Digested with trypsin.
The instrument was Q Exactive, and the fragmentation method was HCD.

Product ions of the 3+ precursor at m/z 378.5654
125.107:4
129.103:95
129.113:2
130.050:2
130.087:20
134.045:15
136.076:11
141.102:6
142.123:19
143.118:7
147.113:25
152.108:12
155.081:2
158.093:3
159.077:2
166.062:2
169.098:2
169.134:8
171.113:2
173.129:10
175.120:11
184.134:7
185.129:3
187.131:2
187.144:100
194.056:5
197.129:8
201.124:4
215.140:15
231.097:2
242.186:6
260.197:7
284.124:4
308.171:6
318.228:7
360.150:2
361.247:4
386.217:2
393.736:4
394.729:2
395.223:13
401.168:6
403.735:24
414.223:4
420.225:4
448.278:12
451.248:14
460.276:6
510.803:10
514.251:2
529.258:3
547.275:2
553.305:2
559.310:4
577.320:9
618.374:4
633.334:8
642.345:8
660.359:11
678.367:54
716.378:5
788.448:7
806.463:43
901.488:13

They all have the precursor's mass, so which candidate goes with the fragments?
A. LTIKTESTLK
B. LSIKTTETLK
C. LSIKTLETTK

A fits best. A count of matched b and y ions gives 11 for A, 5 for B and 3 for C.

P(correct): 99%
Interpreted peaks: 187.144 is a(2) | 129.103 is y(1)-18 | 678.367 is y(6) | 806.463 is y(7) | 147.113 is y(1) | 403.735 is y(7)(2+) | 130.087 is y(1)-17 | 215.140 is b(2) | 395.223 is y(7)-17(2+) | 448.278 is y(4) | 660.359 is y(6)-18 | 510.803 is y(9)(2+) | 577.320 is y(5) | 197.129 is b(2)-18 | 260.197 is y(2) | 788.448 is y(7)-18 | 242.186 is y(2)-18 | 460.276 is y(8)(2+) | 559.310 is y(5)-18 | 361.247 is y(3) | 231.097 is int TE | 394.729 is y(7)-18(2+)